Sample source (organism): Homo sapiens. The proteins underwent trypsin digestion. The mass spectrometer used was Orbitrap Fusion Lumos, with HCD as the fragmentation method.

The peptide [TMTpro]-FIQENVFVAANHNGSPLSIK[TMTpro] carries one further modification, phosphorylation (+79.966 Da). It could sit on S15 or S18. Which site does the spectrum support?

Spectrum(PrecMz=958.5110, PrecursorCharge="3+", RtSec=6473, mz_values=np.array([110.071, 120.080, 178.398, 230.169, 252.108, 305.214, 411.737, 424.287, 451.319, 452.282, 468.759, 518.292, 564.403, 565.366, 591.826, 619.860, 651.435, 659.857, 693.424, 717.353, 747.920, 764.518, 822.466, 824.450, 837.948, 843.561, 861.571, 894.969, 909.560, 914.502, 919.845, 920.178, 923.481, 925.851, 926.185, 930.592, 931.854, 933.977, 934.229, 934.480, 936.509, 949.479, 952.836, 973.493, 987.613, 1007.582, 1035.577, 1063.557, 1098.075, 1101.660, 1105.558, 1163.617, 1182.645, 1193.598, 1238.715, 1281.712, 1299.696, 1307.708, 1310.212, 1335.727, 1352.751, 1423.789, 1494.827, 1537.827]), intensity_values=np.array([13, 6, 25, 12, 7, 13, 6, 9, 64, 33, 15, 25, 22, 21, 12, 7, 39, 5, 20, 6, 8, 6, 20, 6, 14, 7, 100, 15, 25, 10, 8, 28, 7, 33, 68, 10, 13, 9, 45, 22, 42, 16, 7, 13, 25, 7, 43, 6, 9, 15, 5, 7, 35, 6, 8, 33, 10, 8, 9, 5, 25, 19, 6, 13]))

The modification is on S15: [TMTpro]-FIQENVFVAANHNGS[Phospho]PLSIK[TMTpro]. The site that agrees with y3 at 651.435, y4 at 764.518 and y5 at 861.571 is S15 and not S18.

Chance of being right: 0.99
Annotation: imm. H = 110.07; imm. F = 120.08; internal NH = 252.11; whole tag = 305.21; a1 = 424.29; y1 = 451.32; b1 = 452.28; y2 = 564.40; b2 = 565.37; y9-H3PO4 2+ = 619.86; y3 = 651.44; b3 = 693.42; y10-NH3 2+ = 717.35; y12-H3PO4 2+ = 747.92; y4 = 764.52; b4 = 822.47; b12 2+ = 837.95; y5-H2O = 843.56; y5 = 861.57; b13 2+ = 894.97; b14 2+ = 923.48; precursor-H3PO4 3+ = 925.85; precursor-H3PO4 3+ isotope = 926.19; y6-H3PO4 = 930.59; b5 = 936.51; precursor-NH3 3+ = 952.84; y7-H3PO4 = 987.61; a6 = 1007.58; b6 = 1035.58; y8-H3PO4 = 1101.66; b7 = 1182.65; y9-H3PO4 = 1238.72; b8 = 1281.71; b9-NH3 = 1335.73; b9 = 1352.75; b10 = 1423.79; y12-H3PO4 = 1494.83; b11 = 1537.83